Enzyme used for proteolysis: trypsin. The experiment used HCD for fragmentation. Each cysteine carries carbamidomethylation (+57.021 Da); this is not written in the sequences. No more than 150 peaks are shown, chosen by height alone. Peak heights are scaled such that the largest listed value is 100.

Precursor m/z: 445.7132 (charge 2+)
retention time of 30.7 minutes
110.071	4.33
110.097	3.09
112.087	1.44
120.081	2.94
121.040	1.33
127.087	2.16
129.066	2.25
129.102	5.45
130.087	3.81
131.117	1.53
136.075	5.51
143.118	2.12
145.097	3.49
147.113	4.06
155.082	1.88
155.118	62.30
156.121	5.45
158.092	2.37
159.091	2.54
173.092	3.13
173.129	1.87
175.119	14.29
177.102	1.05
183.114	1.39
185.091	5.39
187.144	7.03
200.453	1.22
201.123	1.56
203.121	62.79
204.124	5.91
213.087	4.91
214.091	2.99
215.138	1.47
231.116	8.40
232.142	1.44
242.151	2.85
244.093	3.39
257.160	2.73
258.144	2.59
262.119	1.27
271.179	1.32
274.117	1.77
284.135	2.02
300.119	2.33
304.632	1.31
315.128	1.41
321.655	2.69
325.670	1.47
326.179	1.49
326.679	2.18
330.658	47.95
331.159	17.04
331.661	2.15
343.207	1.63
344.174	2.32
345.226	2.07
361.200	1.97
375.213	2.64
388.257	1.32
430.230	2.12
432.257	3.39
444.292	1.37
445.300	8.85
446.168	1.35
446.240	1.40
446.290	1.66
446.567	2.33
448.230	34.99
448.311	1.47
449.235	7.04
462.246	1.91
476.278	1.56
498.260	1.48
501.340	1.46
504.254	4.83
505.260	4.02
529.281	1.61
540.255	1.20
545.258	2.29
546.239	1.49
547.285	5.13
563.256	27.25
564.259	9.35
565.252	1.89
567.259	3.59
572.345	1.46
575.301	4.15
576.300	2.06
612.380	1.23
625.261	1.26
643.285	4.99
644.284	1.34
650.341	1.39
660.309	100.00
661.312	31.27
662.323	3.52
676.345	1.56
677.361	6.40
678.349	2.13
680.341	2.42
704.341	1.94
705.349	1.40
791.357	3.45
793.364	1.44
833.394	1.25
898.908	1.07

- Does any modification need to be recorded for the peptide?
  Nope.

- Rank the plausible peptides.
  VMPDSWR
Reliability: 99%

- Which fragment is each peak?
  immonium R-NH3 (112.09) | y1-NH3 (158.09) | immonium W (159.09) | y1 (175.12) | PD-CO internal (185.09) | a2 (203.12) | a2 M+1 (204.12) | PD internal (213.09) | b2 (231.12) | SW internal (274.12) | PDS internal (300.12) | y5-H2O^2 (321.66) | y5^2 (330.66) | y5^2 M+1 (331.16) | y5^2 M+2 (331.66) | y2-NH3 (344.17) | y2 (361.20) | y3 (448.23) | y3 M+1 (449.24) | y4 (563.26) | y4 M+1 (564.26) | y5-NH3 (643.29) | y5-NH3 M+1 (644.28) | y5 (660.31) | y5 M+1 (661.31) | y6 (791.36)

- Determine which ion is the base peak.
  The ion at m/z 660.309 is y5, corresponding to the last 5 residues (PDSWR), charge 1+.

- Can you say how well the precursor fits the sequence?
  m/z calculated: 445.7131. Resulting error: +0.3 ppm.

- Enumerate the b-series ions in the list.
  b2.